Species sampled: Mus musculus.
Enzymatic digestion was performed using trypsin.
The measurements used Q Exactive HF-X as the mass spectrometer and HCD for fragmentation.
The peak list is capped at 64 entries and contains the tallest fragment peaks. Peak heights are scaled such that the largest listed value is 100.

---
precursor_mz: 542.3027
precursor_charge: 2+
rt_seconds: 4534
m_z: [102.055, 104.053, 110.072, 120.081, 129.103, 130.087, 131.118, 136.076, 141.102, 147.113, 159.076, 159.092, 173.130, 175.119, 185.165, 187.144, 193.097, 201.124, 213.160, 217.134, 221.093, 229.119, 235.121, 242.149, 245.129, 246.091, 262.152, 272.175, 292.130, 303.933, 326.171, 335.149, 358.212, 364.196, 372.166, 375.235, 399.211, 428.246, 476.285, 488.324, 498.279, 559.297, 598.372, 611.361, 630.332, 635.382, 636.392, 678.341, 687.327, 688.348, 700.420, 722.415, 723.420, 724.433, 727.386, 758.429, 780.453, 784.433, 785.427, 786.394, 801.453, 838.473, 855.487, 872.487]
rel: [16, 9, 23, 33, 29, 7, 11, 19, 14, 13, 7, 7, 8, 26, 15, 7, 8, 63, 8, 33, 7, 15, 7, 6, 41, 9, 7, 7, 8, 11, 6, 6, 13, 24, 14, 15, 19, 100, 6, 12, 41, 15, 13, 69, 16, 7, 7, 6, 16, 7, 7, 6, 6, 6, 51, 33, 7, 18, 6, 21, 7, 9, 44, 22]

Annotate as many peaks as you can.
y7++ = 428.246 | y5 = 611.361 | a2 = 201.124 | y7 = 855.487 | y4 = 498.279 | int(PF) = 245.129 | y6 = 758.429 | int(PF-CO) = 217.134 | imm. F = 120.081 | y1 = 175.119 | imm. H = 110.072 | y3 = 399.211 | int(IV-CO) = 185.165 | b2 = 229.119 | int(LPF) = 358.212 | int(IV) = 213.160 | b3 = 326.171

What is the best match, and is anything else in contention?
* DLPFIVSHR [0.99]
Further peaks fit a co-eluting peptide: SFHPFAVLPAQQQR (3+, m/z 542.62): b3 = 372.166 | y4 = 559.297 | y5 = 630.332 | b6 = 687.327 | y6 = 727.386 | b7 = 786.394